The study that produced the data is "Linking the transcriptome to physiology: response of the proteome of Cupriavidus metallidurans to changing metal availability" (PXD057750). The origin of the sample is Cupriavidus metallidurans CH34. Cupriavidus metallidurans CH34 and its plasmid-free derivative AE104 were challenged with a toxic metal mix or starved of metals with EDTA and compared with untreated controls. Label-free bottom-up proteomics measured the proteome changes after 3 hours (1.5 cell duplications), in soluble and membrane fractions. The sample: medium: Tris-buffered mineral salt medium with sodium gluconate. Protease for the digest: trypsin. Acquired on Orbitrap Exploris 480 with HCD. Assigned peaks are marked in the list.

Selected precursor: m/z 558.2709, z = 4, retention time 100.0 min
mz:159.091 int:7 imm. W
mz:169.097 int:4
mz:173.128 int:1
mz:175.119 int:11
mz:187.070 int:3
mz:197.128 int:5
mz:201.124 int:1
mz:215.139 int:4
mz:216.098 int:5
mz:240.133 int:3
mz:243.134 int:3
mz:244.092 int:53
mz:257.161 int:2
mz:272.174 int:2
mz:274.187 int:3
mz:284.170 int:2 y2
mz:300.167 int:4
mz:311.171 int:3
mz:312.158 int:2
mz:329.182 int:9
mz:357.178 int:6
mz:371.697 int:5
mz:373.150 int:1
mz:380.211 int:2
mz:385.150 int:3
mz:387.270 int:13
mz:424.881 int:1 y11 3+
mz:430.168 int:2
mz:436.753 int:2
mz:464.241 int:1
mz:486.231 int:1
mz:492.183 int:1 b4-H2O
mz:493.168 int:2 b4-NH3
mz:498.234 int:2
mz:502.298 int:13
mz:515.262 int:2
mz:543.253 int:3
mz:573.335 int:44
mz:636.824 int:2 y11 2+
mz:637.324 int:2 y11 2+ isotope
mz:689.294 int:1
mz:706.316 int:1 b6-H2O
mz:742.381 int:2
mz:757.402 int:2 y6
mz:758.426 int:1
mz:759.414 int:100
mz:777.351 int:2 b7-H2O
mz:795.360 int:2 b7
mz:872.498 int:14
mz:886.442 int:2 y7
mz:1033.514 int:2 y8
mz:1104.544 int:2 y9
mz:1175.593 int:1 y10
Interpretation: QHDELTAYPAAFESSWLHK (90%)
Chemical formula: C102H144N26O31 | Calculated mass: 2229.0491 Da | Intensity explained: 8% | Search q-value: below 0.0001 | Stretches of unproven order: Q1-A7, S14-L17, H18-K19
Probably mixed in: GGEIWADLVR (2+), giving y1 175.119, b3 244.092, y2 274.187, b4 357.178, y3 387.270, y4 502.298, b5 543.253, y5 573.335, y6 759.414, y7 872.498